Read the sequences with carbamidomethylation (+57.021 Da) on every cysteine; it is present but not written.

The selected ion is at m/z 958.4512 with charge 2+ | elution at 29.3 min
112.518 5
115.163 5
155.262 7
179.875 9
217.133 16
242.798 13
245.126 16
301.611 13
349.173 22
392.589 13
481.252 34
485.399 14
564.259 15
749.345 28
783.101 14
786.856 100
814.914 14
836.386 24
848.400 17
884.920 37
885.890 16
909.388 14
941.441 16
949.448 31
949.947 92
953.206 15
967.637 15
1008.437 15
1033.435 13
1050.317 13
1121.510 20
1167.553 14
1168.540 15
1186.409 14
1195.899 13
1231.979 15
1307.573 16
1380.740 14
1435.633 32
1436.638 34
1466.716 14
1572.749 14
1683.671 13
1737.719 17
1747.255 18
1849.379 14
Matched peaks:
* 217.13 = a2
* 245.13 = b2
* 349.17 = y3
* 481.25 = b4
* 564.26 = y5
* 749.35 = y7
* 786.86 = y15(2+)
* 836.39 = y16(2+)
* 848.40 = y8
* 884.92 = y17(2+)
* 949.45 = p-H2O(2+)
* 949.95 = p-NH3(2+)
* 1008.44 = y9
* 1121.51 = y10
* 1167.55 = b11
* 1307.57 = y12
* 1435.63 = y14
* 1436.64 = y14 iso1
First choice: FPVHGAGELCVGQNTSDK (high)
Mods: only the fixed ones | Formula: C81H126N24O28S | Explained intensity: 60% | Residues the ladder does not order: G5-A6, G7-E8, G12-Q13, N14-T15, S16-K18

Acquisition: Sample conditions: run type: standard. Peptides were fragmented with HCD. The sample consists of synthetic peptides.